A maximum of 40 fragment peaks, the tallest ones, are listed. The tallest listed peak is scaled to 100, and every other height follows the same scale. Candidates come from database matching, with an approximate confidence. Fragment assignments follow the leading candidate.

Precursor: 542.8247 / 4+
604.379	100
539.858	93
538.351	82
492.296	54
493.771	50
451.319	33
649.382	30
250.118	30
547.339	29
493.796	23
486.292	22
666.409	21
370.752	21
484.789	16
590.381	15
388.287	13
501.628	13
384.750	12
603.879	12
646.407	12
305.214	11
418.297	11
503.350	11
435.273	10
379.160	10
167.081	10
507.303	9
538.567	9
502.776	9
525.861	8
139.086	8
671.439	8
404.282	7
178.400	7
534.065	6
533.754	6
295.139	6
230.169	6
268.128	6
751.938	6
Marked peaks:
y1+ +K[TMTpro]	451.319
y2+ +S	538.351
y3+ +Q	666.409
b1+ +[TMTpro]-I	418.297
b2+ +E	547.339
b3+ +V	646.407
b4++ +K[TMTpro]	539.858
b5++ +E	604.379
b8++ +ES[Dehydrated]P	751.938
y3-NH3+	649.382
precursor-NH3++++	538.567
int. S[Dehydrated]P-CO	139.086
int. S[Dehydrated]P	167.081
int. S[Dehydrated]PQ	295.139
whole tag	305.214
Plausible peptides:
#1 [TMTpro]-IEVK[TMTpro]EES[Dehydrated]PQSK[TMTpro] (80%)
#2 [TMTpro]-IEVK[TMTpro]EE[Dehydrated]SPQSK[TMTpro] (5%)
Localization is not certain.
Source protein: Protein 4.1 (EPB41, P11171); Taxon: Homo sapiens

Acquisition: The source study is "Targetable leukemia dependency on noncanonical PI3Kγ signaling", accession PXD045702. Sample species: Homo sapiens. Enzymatic digestion was performed using trypsin. Fragment spectra were generated by HCD and measured on Orbitrap Fusion Lumos.